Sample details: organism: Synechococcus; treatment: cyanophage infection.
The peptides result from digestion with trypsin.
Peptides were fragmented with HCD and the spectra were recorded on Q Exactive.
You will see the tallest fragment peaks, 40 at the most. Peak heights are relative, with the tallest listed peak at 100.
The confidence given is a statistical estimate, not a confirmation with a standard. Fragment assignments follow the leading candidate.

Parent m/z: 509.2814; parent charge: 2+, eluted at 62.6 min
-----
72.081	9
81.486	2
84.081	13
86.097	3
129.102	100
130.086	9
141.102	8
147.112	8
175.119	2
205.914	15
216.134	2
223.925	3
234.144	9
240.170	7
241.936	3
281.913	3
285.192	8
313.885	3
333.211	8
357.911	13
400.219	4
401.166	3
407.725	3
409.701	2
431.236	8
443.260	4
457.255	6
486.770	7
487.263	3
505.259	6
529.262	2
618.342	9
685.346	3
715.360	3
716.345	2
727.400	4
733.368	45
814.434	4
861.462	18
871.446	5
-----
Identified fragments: [(147.112, "y1 +K"), (234.144, "y2 +S"), (333.211, "y3 +V"), (505.259, "y5 +GD"), (618.342, "y6 +L"), (733.368, "y7 +D"), (861.462, "y8 +K"), (431.236, "y8(2+)"), (285.192, "b2 +[Carbamidomethyl]-VK"), (400.219, "b3 +D"), (685.346, "b6 +LGD"), (871.446, "b8 +VS"), (130.086, "y1-17"), (216.134, "y2-18"), (715.360, "y7-18"), (716.345, "y7-17"), (129.102, "a1"), (401.166, "int DLGD"), (72.081, "imm V"), (84.081, "imm K-17"), (86.097, "imm L/I")]
Best match: [Carbamidomethyl]-VKDLGDVSK (prob. 0.75); something unlisted (prob. 0.25)
Precursor neutral mass: 1016.548 Da